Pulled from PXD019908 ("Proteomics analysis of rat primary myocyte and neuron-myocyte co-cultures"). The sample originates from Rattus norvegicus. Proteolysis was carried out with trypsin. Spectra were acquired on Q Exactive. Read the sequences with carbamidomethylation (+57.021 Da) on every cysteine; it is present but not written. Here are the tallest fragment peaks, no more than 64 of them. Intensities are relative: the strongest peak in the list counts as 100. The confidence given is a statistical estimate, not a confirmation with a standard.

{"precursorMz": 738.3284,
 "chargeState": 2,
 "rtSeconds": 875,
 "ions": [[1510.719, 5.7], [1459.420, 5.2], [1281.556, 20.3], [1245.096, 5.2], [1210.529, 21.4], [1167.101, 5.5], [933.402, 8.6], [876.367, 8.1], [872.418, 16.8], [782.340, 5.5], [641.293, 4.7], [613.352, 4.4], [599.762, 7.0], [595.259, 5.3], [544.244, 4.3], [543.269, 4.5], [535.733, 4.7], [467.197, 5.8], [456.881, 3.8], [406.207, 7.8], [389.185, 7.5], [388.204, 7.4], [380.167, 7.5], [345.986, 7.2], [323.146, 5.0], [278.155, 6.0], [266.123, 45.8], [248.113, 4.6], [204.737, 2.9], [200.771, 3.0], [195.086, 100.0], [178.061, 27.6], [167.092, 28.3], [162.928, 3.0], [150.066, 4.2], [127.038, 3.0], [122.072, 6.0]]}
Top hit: GHAGGSHSNQHQMK - 99%
Modified residues: none
Elemental formula: C58H90N24O20S
Monoisotopic mass: 1474.6484 Da
Backbone bonds with an ion: 9 of 13
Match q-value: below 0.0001
Observed mass: 1474.642 Da
Order not shown by the fragments: G1-H2, S8-Q10, M13-K14
Fragment assignments: y2 (278.16); y3 (406.21); y4 (543.27); y7 (872.42); y11 (1210.53); y12 (1281.56); y12^2 (641.29); b2 (195.09); b3 (266.12); b4 (323.15); b5 (380.17); b6 (467.20); b10 (933.40); b11^2 (535.73); b12^2 (599.76); y3-18 (388.20); y3-17 (389.19); b3-18 (248.11); a2 (167.09)